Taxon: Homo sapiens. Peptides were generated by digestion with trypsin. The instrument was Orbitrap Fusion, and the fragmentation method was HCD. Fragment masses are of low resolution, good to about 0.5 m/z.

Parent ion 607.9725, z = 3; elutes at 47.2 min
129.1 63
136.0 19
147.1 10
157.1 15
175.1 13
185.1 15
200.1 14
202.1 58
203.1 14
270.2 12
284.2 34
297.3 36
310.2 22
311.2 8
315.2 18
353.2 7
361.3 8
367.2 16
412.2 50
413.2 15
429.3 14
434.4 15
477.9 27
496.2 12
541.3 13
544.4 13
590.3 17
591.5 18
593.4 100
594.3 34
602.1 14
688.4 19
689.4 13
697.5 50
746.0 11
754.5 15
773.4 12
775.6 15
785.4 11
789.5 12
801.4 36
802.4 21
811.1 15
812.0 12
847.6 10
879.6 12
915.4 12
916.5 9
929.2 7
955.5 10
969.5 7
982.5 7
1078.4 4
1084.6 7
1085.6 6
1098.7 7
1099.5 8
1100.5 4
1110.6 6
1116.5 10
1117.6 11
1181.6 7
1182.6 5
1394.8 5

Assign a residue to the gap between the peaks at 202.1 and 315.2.
Taking the difference yields 113.1, in agreement with leucine or isoleucine (L/I), residue mass 113.1.

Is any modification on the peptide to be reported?
Negative.

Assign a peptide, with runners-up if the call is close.
SNLNPDAKEFIPGEKY, near certain, 99%

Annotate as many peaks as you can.
Imm-Y 136.0, b2-NH3+ 185.1, b2+ 202.1, y5++ or b3-H2O+ 297.3, y2+ 310.2, b3+ 315.2, b4+ 429.3, y4+ 496.2, y14+++ 541.3, y10++ 591.5, y5+ 593.4, y5+ isotope 594.3, prec-H2O+++ 602.1, y6-H2O+ or y12-H2O++ 688.4, y12++ 697.5, y13++ 754.5, y14++ 811.1, b9+ 969.5, y8+ 982.5, y9+ 1110.6, b10+ 1116.5, y10+ 1181.6, y10+ isotope 1182.6

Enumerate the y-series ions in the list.
y2, y4, y5, y8, y9, y10, y12, y13 and y14.

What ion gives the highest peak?
The identity of the m/z 593.4 peak is y5+: the last 5 residues (PGEKY), charge 1+.

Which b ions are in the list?
b2, b3, b4, b9 and b10.